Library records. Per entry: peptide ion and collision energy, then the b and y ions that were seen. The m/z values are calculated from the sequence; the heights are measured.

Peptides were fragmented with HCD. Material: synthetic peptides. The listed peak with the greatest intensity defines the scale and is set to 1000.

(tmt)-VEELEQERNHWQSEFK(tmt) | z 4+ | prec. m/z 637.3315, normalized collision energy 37
262.176 (20) = y2 2+
329.239 (50) = b1
376.276 (340) = y1
458.281 (80) = b2
498.590 (40) = b10 3+
523.344 (410) = y2
560.616 (110) = b11 3+
587.324 (220) = b3
603.302 (120) = b12 3+
621.830 (100) = b8 2+
632.313 (40) = b13 3+
652.387 (190) = y3
675.327 (20) = b14 3+
678.852 (320) = b9 2+
700.408 (110) = b4
730.883 (20) = y9 2+
739.419 (550) = y4
747.381 (1000) = b10 2+
795.405 (20) = y10 2+
829.450 (90) = b5
840.421 (120) = b11 2+
859.434 (30) = y11 2+
867.477 (140) = y5
904.450 (30) = b12 2+
923.955 (20) = y12 2+
957.509 (20) = b6
1012.487 (10) = b14 2+
1053.557 (20) = y6
1086.552 (20) = b7
1356.696 (10) = b9

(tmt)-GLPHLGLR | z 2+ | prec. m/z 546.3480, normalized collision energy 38
175.119 (1000) = y1
287.192 (160) = b1
317.697 (230) = b4 2+
345.224 (50) = y3
374.239 (80) = b5 2+
400.276 (210) = b2
402.750 (250) = b6 2+
403.256 (50) = y7 2+
458.309 (60) = y4
459.292 (90) = b7 2+
497.328 (70) = b3
634.387 (140) = b4
692.420 (240) = y6
804.493 (70) = b6
805.504 (80) = y7

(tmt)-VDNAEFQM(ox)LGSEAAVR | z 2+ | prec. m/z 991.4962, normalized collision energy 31
175.119 (410) = y1
274.187 (40) = y2
329.239 (470) = b1
345.224 (90) = y3
416.262 (410) = y4
444.266 (1000) = b2
545.304 (70) = y5
558.308 (260) = b3
629.346 (220) = b4
632.336 (50) = y6
689.358 (190) = y7
758.388 (490) = b5
802.442 (160) = y8
905.457 (250) = b6
949.477 (30) = y9
1033.515 (230) = b7
1180.551 (40) = b8
1224.604 (50) = y11
1293.635 (30) = b9
1538.727 (30) = y14

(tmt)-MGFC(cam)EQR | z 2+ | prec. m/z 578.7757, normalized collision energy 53
175.119 (1000) = y1
303.178 (510) = y2
361.211 (510) = b1
418.232 (970) = b2
432.220 (30) = y3
565.301 (250) = b3
592.251 (20) = y4
725.331 (30) = b4
796.341 (20) = y6

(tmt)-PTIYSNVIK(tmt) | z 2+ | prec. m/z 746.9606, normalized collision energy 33
376.276 (1000) = y1
428.271 (444) = b2
489.360 (444) = y2
541.355 (556) = b3
702.471 (222) = y4
704.418 (333) = b4
789.503 (333) = y5
791.450 (111) = b5
905.493 (222) = b6
952.567 (444) = y6
1004.561 (333) = b7
1065.651 (111) = y7
1117.646 (222) = b8

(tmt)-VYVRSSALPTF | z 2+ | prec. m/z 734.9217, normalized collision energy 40
166.086 (230) = y1
267.134 (890) = y2
329.239 (670) = b1
364.187 (1000) = y3
461.271 (400) = b6 2+
492.302 (660) = b2
496.790 (940) = b7 2+
553.332 (680) = b8 2+
591.370 (490) = b3
601.858 (260) = b9 2+
652.382 (130) = b10 2+
921.536 (200) = b6
977.541 (210) = y9
992.573 (540) = b7
1105.657 (350) = b8
1140.605 (260) = y10

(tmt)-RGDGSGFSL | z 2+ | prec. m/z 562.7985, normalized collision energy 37
132.102 (560) = y1
219.134 (1000) = y2
308.174 (80) = b4 2+
351.690 (130) = b5 2+
366.202 (230) = y3
380.201 (790) = b6 2+
386.271 (120) = b1
443.293 (30) = b2
453.735 (840) = b7 2+
497.251 (710) = b8 2+
558.320 (290) = b3
615.341 (70) = b4
702.373 (80) = b5
759.395 (690) = b6
906.463 (370) = b7
993.495 (90) = b8